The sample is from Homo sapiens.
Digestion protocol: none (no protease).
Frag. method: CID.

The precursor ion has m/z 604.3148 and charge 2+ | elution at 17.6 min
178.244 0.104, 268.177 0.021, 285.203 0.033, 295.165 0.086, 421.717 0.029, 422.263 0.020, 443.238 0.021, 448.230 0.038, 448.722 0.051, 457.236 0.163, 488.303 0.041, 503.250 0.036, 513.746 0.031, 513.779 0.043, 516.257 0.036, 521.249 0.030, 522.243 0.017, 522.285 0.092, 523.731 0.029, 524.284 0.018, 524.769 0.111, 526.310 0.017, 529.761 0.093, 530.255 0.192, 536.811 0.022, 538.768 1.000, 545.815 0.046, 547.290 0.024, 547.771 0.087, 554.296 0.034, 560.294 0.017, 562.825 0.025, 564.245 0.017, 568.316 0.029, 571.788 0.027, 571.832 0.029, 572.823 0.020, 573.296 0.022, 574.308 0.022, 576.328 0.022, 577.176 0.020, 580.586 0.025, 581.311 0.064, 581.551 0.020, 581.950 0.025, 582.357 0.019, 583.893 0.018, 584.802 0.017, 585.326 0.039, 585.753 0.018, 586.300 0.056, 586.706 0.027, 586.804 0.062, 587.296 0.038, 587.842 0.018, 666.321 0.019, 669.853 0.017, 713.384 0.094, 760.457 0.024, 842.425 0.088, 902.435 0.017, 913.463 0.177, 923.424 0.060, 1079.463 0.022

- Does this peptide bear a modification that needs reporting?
  None.

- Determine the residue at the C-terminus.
  L/I = leucine or isoleucine.

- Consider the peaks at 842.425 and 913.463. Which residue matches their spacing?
  The peaks are 71.038 apart, matching alanine (A) with residue mass 71.037.

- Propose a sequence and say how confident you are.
  KRHYQEAYL
Reliability: 0.99
Lower-ranked matches: -

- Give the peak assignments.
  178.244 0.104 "unknown", 268.177 0.021 "b2-NH3", 285.203 0.033 "b2", 295.165 0.086 "y2", 421.717 0.029 "b6++", 422.263 0.020 "b3", 443.238 0.021 "unknown", 448.230 0.038 "b7-H2O++", 448.722 0.051 "b7-NH3++", 457.236 0.163 "b7++", 488.303 0.041 "unknown", 503.250 0.036 "unknown", 513.746 0.031 "unknown", 513.779 0.043 "unknown", 516.257 0.036 "unknown", 521.249 0.030 "unknown", 522.243 0.017 "unknown", 522.285 0.092 "unknown", 523.731 0.029 "unknown", 524.284 0.018 "unknown", 524.769 0.111 "unknown", 526.310 0.017 "unknown", 529.761 0.093 "b8-H2O++", 530.255 0.192 "b8-NH3++", 536.811 0.022 "unknown", 538.768 1.000 "b8++", 545.815 0.046 "unknown", 547.290 0.024 "unknown", 547.771 0.087 "unknown", 554.296 0.034 "unknown", 560.294 0.017 "unknown", 562.825 0.025 "unknown", 564.245 0.017 "unknown", 568.316 0.029 "unknown", 571.788 0.027 "unknown", 571.832 0.029 "unknown", 572.823 0.020 "unknown", 573.296 0.022 "unknown", 574.308 0.022 "unknown", 576.328 0.022 "unknown", 577.176 0.020 "unknown", 580.586 0.025 "unknown", 581.311 0.064 "unknown", 581.551 0.020 "unknown", 581.950 0.025 "unknown", 582.357 0.019 "unknown", 583.893 0.018 "unknown", 584.802 0.017 "unknown", 585.326 0.039 "b4", 585.753 0.018 "unknown", 586.300 0.056 "unknown", 586.706 0.027 "unknown", 586.804 0.062 "unknown", 587.296 0.038 "unknown", 587.842 0.018 "unknown", 666.321 0.019 "unknown", 669.853 0.017 "unknown", 713.384 0.094 "b5", 760.457 0.024 "unknown", 842.425 0.088 "b6", 902.435 0.017 "unknown", 913.463 0.177 "b7", 923.424 0.060 "y7", 1079.463 0.022 "unknown"

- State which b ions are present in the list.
  b2, b3, b4, b5, b6, b7 and b8.

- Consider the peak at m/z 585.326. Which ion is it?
  m/z 585.326 = b4; the first 4 residues (KRHY), charge 1+.

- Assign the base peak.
  For m/z 538.768, the assignment is b8++: the first 8 residues (KRHYQEAY), charge 2+.

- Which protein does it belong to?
  Nuclear receptor coactivator 3 (NCOA3, Q9Y6Q9), residues 316 to 324.